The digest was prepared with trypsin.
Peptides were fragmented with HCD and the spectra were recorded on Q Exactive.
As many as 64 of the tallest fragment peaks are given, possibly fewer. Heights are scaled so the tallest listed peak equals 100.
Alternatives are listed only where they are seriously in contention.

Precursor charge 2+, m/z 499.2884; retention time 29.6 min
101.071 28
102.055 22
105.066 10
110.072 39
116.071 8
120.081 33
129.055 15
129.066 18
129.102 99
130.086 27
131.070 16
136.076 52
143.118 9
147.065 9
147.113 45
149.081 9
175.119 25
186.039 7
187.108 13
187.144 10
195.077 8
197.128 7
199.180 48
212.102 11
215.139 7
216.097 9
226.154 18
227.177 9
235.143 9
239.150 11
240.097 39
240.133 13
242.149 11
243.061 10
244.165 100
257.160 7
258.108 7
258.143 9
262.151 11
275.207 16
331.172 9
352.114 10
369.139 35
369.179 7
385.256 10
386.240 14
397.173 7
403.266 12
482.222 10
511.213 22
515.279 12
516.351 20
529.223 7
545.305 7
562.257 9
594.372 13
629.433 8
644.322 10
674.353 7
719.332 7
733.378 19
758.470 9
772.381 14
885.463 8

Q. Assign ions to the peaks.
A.
147.113,y_1
275.207,y_2
403.266,y_3
516.351,y_4
629.433,y_5
758.470,y_6
240.097,b_2
369.139,b_3
482.222,b_4
129.102,y_1-H2O
130.086,y_1-NH3
385.256,y_3-H2O
386.240,y_3-NH3
352.114,b_3-NH3
212.102,a_2
101.071,Q immonium
102.055,E immonium

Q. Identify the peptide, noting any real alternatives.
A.
  (pyro)-QQELIQKK [0.99]

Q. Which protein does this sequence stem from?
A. ATP-dependent DNA helicase Q1 (RECQL, P46063), residues 32 to 39.